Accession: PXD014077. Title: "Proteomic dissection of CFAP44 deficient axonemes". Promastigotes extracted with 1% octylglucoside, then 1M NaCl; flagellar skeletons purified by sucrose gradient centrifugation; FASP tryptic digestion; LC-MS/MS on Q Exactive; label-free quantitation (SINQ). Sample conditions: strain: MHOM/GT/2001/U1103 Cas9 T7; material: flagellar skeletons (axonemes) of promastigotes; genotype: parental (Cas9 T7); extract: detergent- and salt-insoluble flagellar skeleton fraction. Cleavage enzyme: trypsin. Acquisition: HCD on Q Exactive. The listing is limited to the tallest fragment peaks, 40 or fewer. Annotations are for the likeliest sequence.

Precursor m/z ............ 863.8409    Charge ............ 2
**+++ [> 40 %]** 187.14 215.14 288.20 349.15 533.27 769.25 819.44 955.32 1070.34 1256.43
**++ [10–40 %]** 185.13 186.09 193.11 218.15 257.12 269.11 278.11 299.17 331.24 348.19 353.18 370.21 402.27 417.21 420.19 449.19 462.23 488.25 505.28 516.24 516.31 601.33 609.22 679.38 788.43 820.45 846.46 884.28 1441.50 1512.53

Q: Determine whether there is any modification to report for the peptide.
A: Yes. To report: carbamidomethylation on C10, carbamidomethylation on C11 and carbamidomethylation on C14.

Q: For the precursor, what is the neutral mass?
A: Neutral mass: 1725.667 Da; formula: (m/z − 1.00728) × 2.

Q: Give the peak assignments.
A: 185.13 internal LA; 186.09 internal GQ; 187.14 a2; 215.14 b2; 257.12 internal AGQ; 370.21 internal LAGQ; 449.19 y4; 609.22 y5; 769.25 y6; 884.28 y7; 955.32 y8; 1070.34 y9; 1256.43 y10; 1441.50 y12; 1512.53 y13

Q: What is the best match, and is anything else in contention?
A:
#1 TLAGQWDADC(cam)C(cam)GGC(cam)R - 99%